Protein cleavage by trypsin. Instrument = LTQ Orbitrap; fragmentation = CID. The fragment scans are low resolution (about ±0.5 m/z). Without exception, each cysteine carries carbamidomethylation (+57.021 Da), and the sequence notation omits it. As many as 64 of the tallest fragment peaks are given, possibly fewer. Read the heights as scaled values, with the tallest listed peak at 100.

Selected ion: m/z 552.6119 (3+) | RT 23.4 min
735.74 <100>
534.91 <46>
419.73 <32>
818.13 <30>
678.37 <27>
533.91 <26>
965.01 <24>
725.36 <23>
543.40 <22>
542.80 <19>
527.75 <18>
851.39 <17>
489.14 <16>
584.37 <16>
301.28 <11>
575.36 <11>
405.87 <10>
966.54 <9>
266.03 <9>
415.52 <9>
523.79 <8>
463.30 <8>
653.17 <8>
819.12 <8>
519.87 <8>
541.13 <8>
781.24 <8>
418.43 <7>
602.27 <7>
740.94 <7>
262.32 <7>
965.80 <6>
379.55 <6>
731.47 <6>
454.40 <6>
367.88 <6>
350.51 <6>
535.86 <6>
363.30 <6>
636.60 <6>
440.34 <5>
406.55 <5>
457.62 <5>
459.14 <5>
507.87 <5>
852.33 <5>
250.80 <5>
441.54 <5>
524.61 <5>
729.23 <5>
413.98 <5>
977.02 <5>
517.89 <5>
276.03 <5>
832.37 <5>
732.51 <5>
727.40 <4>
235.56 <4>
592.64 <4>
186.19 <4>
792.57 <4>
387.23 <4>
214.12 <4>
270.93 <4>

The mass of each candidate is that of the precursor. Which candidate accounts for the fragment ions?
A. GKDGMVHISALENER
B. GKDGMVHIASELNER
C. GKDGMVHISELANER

C

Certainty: near certain
Peak labels: 186.19 (b2), 301.28 (b3), 363.30 (b7++), 419.73 (b8++), 463.30 (b9++), 489.14 (y4 or b5), 527.75 (b10++), 533.91 (y14+++), 534.91 (y9++), 575.36 (b11-H2O++ or y10-H2O++), 584.37 (y10++ or b11++), 602.27 (y5), 678.37 (y12++), 725.36 (b7), 735.74 (y13++), 818.13 (y7), 819.12 (y7 iso1)